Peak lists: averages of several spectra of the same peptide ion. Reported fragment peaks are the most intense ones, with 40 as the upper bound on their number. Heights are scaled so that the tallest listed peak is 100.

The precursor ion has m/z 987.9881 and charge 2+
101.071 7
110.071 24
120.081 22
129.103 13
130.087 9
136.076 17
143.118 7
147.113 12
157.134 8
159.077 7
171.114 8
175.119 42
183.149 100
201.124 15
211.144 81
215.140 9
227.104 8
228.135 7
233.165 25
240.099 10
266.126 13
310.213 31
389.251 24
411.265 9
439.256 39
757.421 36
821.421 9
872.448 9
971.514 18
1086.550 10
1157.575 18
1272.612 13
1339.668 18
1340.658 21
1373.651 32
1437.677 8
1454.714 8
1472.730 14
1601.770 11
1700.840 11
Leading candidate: PIVEVTDADVDGM(ox)LDTLR
Reliability: highly likely
Elemental formula: C83H139N21O32S; Matched intensity: 68%; Organism: Escherichia coli
Fragment matches:
mz,ion
175.119,y1
389.251,y3
821.421,y7
211.144,b2
310.213,b3
439.256,b4
757.421,y7-CH4SO
872.448,y8-CH4SO
971.514,y9-CH4SO
1086.550,y10-CH4SO
1157.575,y11-CH4SO
1272.612,y12-CH4SO
1373.651,y13-CH4SO
1472.730,y14-CH4SO
1601.770,y15-CH4SO
1700.840,y16-CH4SO
183.149,a2
411.265,a4
201.124,internal VT
215.140,internal TL

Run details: The sample was taken from Escherichia coli. Frag. method: HCD.